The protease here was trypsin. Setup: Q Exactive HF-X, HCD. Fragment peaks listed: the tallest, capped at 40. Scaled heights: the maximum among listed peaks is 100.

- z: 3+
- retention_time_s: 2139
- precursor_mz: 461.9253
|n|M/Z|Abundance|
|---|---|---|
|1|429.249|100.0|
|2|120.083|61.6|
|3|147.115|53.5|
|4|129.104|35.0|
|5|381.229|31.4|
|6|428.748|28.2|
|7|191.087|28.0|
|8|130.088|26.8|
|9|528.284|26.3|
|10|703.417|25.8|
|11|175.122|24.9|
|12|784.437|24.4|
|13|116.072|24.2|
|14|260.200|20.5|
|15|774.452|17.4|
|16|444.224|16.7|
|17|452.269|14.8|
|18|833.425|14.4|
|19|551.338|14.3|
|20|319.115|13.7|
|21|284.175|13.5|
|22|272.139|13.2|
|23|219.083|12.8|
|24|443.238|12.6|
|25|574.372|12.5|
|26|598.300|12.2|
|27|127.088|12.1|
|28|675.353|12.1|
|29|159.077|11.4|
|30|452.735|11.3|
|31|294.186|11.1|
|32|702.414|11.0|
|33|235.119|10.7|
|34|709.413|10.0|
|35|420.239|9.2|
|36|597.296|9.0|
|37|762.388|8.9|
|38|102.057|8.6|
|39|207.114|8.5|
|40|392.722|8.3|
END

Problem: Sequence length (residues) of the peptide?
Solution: It has 12 residues.

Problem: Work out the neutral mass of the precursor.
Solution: 1382.754 Da = 3 × (m/z − 1.00728).

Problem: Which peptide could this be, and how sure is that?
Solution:
#1 EREIFSAVAPHK, 99%

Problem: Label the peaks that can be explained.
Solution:
ion	m/z
a1	102.057
imm F	120.083
y1-H2O	129.104
y1-NH3	130.088
y1	147.115
y2	284.175
y3	381.229
y4	452.269
b4	528.284
y5	551.338
b5	675.353
y7	709.413
b6	762.388
b7	833.425

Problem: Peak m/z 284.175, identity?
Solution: The peak at m/z 284.175 comes from y2, that is, the last 2 residues (HK), charge 1+.

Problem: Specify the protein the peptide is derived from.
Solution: Bifunctional protein FolD (folD, A0ABS7V2T4, Leuconostoc gelidum), residues 102 to 113 (shared; other genes: 1).